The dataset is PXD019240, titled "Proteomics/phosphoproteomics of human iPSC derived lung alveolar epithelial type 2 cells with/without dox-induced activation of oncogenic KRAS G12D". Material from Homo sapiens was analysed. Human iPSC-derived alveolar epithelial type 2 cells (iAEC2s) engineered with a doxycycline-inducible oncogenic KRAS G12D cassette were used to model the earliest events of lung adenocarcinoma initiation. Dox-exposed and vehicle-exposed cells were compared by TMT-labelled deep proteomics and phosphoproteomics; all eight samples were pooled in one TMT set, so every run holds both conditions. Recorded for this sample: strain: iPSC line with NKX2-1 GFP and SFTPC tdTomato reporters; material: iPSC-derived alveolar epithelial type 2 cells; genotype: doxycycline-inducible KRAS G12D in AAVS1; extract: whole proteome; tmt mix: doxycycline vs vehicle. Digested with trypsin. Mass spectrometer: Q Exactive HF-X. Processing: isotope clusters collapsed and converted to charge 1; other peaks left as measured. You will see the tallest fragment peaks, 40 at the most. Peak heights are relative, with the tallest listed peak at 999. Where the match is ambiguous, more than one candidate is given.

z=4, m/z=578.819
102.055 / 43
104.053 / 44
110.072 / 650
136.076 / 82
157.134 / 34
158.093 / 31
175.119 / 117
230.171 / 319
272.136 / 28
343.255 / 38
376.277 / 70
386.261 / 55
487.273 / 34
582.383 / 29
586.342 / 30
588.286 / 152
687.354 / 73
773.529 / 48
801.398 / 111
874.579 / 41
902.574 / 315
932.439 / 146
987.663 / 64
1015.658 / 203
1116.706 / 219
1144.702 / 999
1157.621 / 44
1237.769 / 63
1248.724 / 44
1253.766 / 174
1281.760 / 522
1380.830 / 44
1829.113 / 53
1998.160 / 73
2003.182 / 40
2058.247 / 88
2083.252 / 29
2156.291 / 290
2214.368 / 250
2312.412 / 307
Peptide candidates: {"[TMT6plex]-SVK[TMT6plex]EIEHVMNVGNQNR": 0.99}
PTMs: a TMT 6/10/11-plex tag on the N-terminus and a TMT 6/10/11-plex tag on K3; Molecular formula: C92[13C]8H168N28[15N]2O30S; Bonds covered: 10 of 15; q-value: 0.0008; Source protein: Kinesin-like protein KIF3B (KIF3B, O15066)
Interpreted peaks:
175.12  y1
588.29  y5
687.35  y6
801.40  y7
932.44  y8
773.53  b3
902.57  b4
1015.66  b5
1144.70  b6
1281.76  b7
1380.83  b8
158.09  y1-NH3
272.14  y2-NH3
874.58  a4
987.66  a5
1116.71  a6
1253.77  a7
102.06  immonium E
104.05  immonium M
110.07  immonium H
230.17  cleaved tag